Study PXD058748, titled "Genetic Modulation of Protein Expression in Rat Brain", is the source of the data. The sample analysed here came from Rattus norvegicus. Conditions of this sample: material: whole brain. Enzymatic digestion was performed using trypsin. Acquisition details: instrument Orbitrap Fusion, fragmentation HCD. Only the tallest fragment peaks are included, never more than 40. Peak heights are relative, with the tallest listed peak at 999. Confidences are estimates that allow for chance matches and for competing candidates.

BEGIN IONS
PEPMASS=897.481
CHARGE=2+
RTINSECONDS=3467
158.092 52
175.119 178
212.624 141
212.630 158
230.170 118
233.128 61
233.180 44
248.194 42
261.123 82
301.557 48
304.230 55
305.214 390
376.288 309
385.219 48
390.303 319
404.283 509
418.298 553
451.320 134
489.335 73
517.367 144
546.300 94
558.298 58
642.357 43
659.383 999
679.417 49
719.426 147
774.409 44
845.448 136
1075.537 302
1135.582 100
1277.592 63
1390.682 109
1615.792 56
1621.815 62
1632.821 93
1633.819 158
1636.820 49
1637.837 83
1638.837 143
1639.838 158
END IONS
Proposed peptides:
  [TMTpro]-VISDTEADIGSNLR - firm
Elemental formula: C69[13C]7H129N19[15N]2O28
Explained intensity: 57%
Backbone bonds with an ion: 8 of 13
Source protein: Contactin-2 (Cntn2, P22063)
Residues: 334-347
Taxon: Rattus norvegicus
Measured neutral mass: 1792.947 Da
Stretches of unproven order: S3-D4, T5-E6, G10-L13
Peak labels:
175.12,y1
546.30,y5
659.38,y6
774.41,y7
845.45,y8
1075.54,y10
1277.59,y12
1390.68,y13
404.28,b1
517.37,b2
719.43,b4
1135.58,b8
158.09,y1-17
385.22,y3-17
642.36,y6-17
376.29,a1
305.21,cleaved tag